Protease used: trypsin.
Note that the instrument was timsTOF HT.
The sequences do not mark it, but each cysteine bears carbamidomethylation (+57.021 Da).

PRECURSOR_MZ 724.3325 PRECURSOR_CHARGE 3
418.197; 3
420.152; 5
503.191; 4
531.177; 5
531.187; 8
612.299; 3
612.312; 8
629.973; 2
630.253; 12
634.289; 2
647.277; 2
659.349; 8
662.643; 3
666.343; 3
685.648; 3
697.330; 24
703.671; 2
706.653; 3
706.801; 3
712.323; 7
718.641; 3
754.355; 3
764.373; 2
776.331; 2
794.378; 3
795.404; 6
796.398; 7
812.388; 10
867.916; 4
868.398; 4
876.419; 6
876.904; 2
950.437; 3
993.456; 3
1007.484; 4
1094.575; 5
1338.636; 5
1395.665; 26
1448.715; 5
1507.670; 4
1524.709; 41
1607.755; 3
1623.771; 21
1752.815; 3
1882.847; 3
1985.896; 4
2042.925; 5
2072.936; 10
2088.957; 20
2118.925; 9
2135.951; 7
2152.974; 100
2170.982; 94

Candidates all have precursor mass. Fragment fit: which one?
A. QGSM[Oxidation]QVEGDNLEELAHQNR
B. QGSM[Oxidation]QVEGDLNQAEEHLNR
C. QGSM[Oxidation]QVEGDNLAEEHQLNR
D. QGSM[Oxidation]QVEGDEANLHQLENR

Pick D, QGSM[Oxidation]QVEGDEANLHQLENR.

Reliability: very high
Peak assignments:
- y3, 418.197
- b4, 420.152
- b5-NH3, 531.187
- y10++, 612.312
- b6-NH3, 630.253
- b6, 647.277
- y5, 659.349
- y17+++, 662.643
- b7-CH4SO, 712.323
- y13-NH3++, 754.355
- b7, 776.331
- y6, 796.398
- y14++, 812.388
- y15-NH3++, 867.916
- b16-H2O++, 868.398
- y15++, 876.419
- y17++, 993.456
- y9, 1094.575
- y11, 1338.636
- y12, 1395.665
- y13-NH3, 1507.670
- y13, 1524.709
- y14, 1623.771
- b17, 1882.847
- y17, 1985.896
- y18, 2042.925
- p, 2170.982